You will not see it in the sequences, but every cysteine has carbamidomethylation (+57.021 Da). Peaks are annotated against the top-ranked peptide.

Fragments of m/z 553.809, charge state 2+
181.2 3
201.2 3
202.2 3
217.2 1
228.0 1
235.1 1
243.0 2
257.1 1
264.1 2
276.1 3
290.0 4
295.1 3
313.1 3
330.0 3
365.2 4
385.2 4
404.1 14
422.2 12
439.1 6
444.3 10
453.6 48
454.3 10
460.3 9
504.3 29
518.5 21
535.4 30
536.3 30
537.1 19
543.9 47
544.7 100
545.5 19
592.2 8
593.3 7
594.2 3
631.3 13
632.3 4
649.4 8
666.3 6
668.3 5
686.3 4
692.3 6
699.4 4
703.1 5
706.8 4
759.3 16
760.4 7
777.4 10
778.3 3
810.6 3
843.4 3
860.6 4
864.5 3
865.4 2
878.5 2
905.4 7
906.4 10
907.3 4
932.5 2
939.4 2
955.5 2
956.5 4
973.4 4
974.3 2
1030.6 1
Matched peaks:
m/z 264.1: y2
m/z 313.1: b3-NH3
m/z 330.0: b3
m/z 365.2: y3
m/z 404.1: y4-H2O
m/z 422.2: y4
m/z 444.3: y8-H2O++
m/z 453.6: y8++
m/z 535.4: y5
m/z 544.7: precursor-H2O++
m/z 631.3: y6-H2O
m/z 649.4: y6
m/z 668.3: b6-NH3
m/z 759.3: y7-H2O
m/z 777.4: y7
m/z 778.3: y7 iso1
m/z 843.4: b8
m/z 905.4: y8
m/z 939.4: b9-NH3
m/z 956.5: b9
Potential peptides:
* SNQQNLGTIK[Label:2H(4)] | near certain, 99%
Modified residues: a SILAC label on K10
Formula: C45H75[2H]4N15O17
Calculated mass: 1105.6029 Da
Matched intensity: 48%
Bonds covered: 8 of 9
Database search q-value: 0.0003
From protein: Ribonucleoside-diphosphate reductase large subunit (RRM1, P23921)
Residues: 415-424
Residues whose order the peaks leave open: S1-N2

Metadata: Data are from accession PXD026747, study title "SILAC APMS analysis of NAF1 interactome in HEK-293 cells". The origin of the sample is Homo sapiens. Sample details: strain: Flp-In T-REx 293; material: cells; time: 3 h induction. Digestion enzyme: trypsin. Instrument of acquisition: LTQ Orbitrap Elite. Fragment tolerance: 0.5 m/z.